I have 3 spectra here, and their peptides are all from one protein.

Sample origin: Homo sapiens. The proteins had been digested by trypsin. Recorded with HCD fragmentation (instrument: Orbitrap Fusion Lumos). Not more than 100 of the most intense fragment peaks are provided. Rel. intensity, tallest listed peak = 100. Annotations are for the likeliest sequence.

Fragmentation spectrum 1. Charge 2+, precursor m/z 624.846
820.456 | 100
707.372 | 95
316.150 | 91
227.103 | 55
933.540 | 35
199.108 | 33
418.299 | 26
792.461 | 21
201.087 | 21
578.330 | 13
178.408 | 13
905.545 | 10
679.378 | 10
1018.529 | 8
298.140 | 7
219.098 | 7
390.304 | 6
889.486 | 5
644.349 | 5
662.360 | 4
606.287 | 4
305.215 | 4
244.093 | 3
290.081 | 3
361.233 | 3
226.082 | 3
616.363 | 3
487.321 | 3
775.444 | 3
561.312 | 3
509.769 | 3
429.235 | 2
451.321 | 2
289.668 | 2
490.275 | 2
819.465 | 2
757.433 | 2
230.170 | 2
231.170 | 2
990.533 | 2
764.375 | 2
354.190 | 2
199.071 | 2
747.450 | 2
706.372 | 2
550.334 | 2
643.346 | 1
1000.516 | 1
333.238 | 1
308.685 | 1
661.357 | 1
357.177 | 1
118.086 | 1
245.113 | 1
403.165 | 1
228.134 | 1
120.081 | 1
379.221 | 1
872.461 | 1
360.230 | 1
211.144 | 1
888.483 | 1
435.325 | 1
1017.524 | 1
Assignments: 219.098 = y2 | 316.150 = y3 | 429.235 = y4 | 418.299 = b1 | 578.330 = b2 | 707.372 = b3 | 820.456 = b4 | 933.540 = b5 | 201.087 = y2-H2O | 298.140 = y3-H2O | 390.304 = a1 | 550.334 = a2 | 679.378 = a3 | 792.461 = a4 | 905.545 = a5 | 199.108 = internal-PE-CO | 211.144 = internal-LP | 227.103 = internal-PE | 290.081 = internal-C(cam)E | 403.165 = internal-C(cam)EL | 305.215 = intact tag
Top candidate: (tmtpro)-IC(cam)ELLPEA
How sure: very strong
Lower-ranked matches: nothing close

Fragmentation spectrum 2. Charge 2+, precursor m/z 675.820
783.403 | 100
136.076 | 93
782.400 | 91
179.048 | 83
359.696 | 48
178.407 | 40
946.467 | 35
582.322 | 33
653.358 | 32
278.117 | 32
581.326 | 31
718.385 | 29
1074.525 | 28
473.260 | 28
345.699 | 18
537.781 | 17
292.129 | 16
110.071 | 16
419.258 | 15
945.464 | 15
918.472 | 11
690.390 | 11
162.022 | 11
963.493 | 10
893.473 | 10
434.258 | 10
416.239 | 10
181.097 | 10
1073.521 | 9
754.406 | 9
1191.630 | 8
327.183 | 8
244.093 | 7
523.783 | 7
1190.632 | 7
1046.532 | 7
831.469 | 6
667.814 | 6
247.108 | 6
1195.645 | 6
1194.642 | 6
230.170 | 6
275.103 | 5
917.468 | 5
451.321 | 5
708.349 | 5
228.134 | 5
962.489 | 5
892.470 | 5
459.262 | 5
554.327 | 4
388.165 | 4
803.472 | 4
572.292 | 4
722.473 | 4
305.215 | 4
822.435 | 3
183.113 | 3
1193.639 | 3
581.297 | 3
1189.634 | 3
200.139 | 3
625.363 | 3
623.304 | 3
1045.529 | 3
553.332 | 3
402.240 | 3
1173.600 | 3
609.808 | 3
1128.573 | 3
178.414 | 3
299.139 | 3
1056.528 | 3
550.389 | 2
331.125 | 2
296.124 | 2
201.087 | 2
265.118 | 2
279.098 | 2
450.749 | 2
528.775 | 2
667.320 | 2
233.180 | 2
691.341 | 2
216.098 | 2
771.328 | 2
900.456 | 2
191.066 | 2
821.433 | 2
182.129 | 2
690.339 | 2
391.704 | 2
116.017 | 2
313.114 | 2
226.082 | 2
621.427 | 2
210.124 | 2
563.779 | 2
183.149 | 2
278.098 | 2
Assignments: 179.048 = y1 | 278.117 = y2 | 419.258 = b1 | 582.322 = b2 | 653.358 = b3 | 782.400 = b4 | 945.464 = b5 | 1073.521 = b6 | 388.165 = y3-H2O | 554.327 = a2 | 625.363 = a3 | 754.406 = a4 | 917.468 = a5 | 1045.529 = a6 | 136.076 = imm. Y | 305.215 = intact tag
Top candidate: (tmtpro)-NYAEYQVC(cam)
How sure: very strong
Lower-ranked matches: nothing close

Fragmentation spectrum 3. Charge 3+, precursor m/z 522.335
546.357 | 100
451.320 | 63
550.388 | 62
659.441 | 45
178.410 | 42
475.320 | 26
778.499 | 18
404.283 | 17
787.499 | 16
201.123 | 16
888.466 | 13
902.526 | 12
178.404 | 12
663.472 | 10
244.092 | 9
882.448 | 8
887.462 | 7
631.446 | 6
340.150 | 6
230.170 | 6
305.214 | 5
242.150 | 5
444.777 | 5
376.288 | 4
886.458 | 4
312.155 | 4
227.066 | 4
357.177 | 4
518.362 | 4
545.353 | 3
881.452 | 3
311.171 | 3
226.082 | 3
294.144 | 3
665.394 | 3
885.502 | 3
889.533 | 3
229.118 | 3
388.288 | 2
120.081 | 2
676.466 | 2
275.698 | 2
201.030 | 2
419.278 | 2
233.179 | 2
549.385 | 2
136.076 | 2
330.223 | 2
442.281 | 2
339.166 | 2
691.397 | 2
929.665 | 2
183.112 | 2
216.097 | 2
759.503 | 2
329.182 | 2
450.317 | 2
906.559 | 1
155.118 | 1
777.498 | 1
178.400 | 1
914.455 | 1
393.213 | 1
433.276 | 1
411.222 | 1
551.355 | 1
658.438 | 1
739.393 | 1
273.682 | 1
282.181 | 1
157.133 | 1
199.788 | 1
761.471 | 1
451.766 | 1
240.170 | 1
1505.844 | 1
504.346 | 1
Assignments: 451.320 = y1 | 550.388 = y2 | 275.698 = y2^2+ | 663.472 = y3 | 778.499 = y4 | 906.559 = y5 | 404.283 = b1 | 475.320 = b2 | 546.357 = b3 | 659.441 = b4 | 787.499 = b5 | 902.526 = b6 | 761.471 = y4-NH3 | 889.533 = y5-NH3 | 885.502 = b6-NH3 | 376.288 = a1 | 518.362 = a3 | 631.446 = a4 | 759.503 = a5 | 201.123 = internal-N(deam)L-CO | 216.097 = internal-QN(deam)-CO | 229.118 = internal-N(deam)L | 242.150 = internal-LQ | 244.092 = internal-QN(deam) | 357.177 = internal-LQN(deam) | 305.214 = intact tag
Top candidate: (tmtpro)-VAALQN(deam)LVK(tmtpro)
How sure: very strong
Lower-ranked matches: nothing close

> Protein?
Importin subunit beta-1 (KPNB1, Q14974).

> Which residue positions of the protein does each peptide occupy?
VAALQNLVK (235-243), ICELLPEA (435-442), NYAEYQVC (660-667).

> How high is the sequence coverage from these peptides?
3% of the protein: 25 of 876 residues.